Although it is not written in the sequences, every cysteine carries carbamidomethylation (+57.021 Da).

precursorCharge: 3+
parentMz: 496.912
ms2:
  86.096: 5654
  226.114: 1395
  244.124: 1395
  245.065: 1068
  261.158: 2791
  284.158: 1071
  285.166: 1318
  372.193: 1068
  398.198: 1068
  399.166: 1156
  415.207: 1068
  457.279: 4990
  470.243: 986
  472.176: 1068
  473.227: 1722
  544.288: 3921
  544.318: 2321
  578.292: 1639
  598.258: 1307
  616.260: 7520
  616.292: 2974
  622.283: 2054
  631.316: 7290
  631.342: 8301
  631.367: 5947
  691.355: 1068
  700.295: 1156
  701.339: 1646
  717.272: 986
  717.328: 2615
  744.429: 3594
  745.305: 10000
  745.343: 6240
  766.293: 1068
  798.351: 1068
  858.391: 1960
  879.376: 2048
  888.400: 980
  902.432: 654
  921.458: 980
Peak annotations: y2 (261.158) | y4 (457.279) | y5 (544.318) | y6 (631.342) | y7 (744.429) | b3 (372.193) | b5 (616.260) | b6 (745.305) | b7 (858.391) | b5-18 (598.258) | imm L/I (86.096)
Possible sequences:
1. RSQEDEISSPVNK (near certain, 99%)
Modifications: none; Backbone bonds with an ion: 7 of 12; Protein match: Telomere-associated protein RIF1 (RIF1, Q5UIP0); Observed mass: 1487.714 Da; Order taken from the database: R1-Q3, E4-D5, P10-V11, N12-K13

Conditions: The specimen is from Homo sapiens. Sample conditions: strain: induced pluripotent stem cell line 606A1, passage 46; material: cell lysate. Enzymatic digestion was performed using trypsin. Measurements were performed with TripleTOF 5600 as the instrument.